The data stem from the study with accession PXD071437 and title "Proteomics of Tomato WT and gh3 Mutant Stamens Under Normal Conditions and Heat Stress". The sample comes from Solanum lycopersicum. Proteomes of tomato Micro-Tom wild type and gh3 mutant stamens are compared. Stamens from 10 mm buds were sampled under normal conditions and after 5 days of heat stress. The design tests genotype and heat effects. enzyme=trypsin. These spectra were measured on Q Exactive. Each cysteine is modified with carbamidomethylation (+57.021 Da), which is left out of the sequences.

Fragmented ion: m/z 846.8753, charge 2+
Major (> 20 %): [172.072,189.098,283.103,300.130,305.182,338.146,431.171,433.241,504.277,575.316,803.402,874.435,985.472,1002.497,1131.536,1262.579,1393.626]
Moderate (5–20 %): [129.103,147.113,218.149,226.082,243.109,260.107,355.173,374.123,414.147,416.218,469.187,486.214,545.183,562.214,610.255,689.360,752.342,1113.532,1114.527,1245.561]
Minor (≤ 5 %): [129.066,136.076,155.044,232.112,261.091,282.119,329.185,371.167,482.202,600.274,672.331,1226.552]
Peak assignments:
y1: 147.113
y2: 218.149
y3: 305.182
y4: 433.241
y5: 504.277
y6: 575.316
y7: 689.360
y8: 803.402
y9: 874.435
y10: 1002.497
y11: 1131.536
y12: 1262.579
y13: 1393.626
b2: 172.072
b3: 300.130
b4: 431.171
b5: 562.214
y1-H2O: 129.103
y4-NH3: 416.218
y7-NH3: 672.331
y10-NH3: 985.472
y11-H2O: 1113.532
y12-NH3: 1245.561
y14-H2O(2+): 752.342
b2-NH3: 155.044
b3-H2O: 282.119
b3-NH3: 283.103
b4-NH3: 414.147
b5-NH3: 545.183
QM-CO internal: 232.112
NQ internal: 243.109
QM internal: 260.107
ME internal: 261.091
ANNA internal: 371.167
Top candidate: GNQMMEQANNAAQSAK, 99%
Monoisotopic mass: 1691.7356 Da
Intensity explained: 84%
Cleavages seen: 14 of 15
Protein match: Stress-induced protein KIN2-like (LOC101254756, A0A3Q7EZQ2)
Organism: Solanum lycopersicum
Measured neutral mass: 1691.736 Da